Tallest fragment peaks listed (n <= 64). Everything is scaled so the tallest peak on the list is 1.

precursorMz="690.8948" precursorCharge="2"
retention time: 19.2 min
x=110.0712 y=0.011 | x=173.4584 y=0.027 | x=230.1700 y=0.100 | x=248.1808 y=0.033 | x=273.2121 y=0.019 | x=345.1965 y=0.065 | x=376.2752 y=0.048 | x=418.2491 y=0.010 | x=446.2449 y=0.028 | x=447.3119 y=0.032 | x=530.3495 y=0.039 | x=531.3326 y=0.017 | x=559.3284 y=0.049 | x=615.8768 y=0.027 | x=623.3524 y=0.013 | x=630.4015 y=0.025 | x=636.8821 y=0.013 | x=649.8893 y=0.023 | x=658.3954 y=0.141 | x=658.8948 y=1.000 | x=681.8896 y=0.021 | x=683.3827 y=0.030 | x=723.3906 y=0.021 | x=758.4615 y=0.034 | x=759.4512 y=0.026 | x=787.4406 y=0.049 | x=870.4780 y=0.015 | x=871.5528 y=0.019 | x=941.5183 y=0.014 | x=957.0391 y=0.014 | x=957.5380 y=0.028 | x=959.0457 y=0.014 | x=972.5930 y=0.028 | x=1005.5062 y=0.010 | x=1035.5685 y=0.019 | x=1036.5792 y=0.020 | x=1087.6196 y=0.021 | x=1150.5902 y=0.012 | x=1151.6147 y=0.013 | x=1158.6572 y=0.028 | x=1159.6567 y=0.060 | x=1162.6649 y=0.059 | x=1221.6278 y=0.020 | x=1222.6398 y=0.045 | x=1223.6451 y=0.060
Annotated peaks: 658.8948 [precursor-CH4SO²⁺], 658.3954 [b4], 230.1700 [intact tag], 345.1965 [b1], 559.3284 [b3], 787.4406 [b5], 376.2752 [y1], 530.3495 [y3-CH4SO], 758.4615 [y5-CH4SO], 447.3119 [y2], 446.2449 [b2], 972.5930 [y7-CH4SO], 630.4015 [a4], 681.8896 [precursor-H2O²⁺], 723.3906 [y4], 531.3326 [a3], 870.4780 [b6-CH4SO], 941.5183 [b7-CH4SO], 418.2491 [a2], 1005.5062 [b7]
Sequences that fit:
1. (tmt)-DTLVEM(ox)AK(tmt): 99%
Modifications: a TMT 6/10/11-plex tag on the N-terminus, oxidation on M6 and a TMT 6/10/11-plex tag on K8 | Calculated mass: 1379.7736 Da | Precursor error: +1.0 ppm | Cleavages seen: 7 of 7 | Protein match: Tektin-like protein 1 (TEKTL1, Q8IYK2) | Residues: 309-316 | Species: Homo sapiens | Precursor neutral mass: 1379.775 Da | Residues the ladder does not order: none

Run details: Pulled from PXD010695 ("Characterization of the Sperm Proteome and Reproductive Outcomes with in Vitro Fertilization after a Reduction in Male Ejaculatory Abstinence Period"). The sample was sourced from Homo sapiens. Conditions of this sample: material: sperm from semen; clinical group: normal. Digestion of the proteins employed trypsin. These are HCD spectra acquired on Orbitrap Fusion.